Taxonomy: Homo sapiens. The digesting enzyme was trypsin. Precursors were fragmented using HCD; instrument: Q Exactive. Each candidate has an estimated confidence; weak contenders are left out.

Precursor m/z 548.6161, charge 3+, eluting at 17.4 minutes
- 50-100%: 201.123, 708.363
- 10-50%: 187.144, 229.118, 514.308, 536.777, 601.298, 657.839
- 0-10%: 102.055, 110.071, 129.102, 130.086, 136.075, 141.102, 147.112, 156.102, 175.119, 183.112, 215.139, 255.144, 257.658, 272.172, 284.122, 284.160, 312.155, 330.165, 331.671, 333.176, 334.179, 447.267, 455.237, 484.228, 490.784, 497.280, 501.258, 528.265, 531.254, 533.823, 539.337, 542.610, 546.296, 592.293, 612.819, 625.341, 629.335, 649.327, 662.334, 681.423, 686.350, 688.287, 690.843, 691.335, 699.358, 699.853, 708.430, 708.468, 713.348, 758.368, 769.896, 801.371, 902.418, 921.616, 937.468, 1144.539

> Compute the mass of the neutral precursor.
M = (m/z − 1.00728) × 3 = 1642.826 Da.

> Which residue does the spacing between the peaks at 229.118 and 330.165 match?
The distance between the peaks is 101.047, which fits the residue mass of threonine (T), 101.048.

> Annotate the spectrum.
E immonium = 102.055, y1 = 175.119, internal-IT-CO = 187.144, a2 = 201.123, internal-IT = 215.139, b2 = 229.118, y2-NH3 = 255.144, y4++ = 257.658, y2 = 272.172, b3-H2O = 312.155, b3 = 330.165, y4-NH3 = 497.280, y8++ = 501.258, y4 = 514.308, y9-NH3++ = 528.265, y9++ = 536.777, prec-H2O+++ = 542.610, y10-H2O++ = 592.293, y10++ = 601.298, y5 = 629.335, y11-NH3++ = 649.327, y11++ = 657.839, y12-H2O++ = 699.358, y12-NH3++ = 699.853, y12++ = 708.363

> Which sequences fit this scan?
DITLEASREN(deam)NKPR, almost certain, 99%

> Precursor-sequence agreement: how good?
The theoretical value, m/z 548.6164, yields a relative error of -0.6 ppm.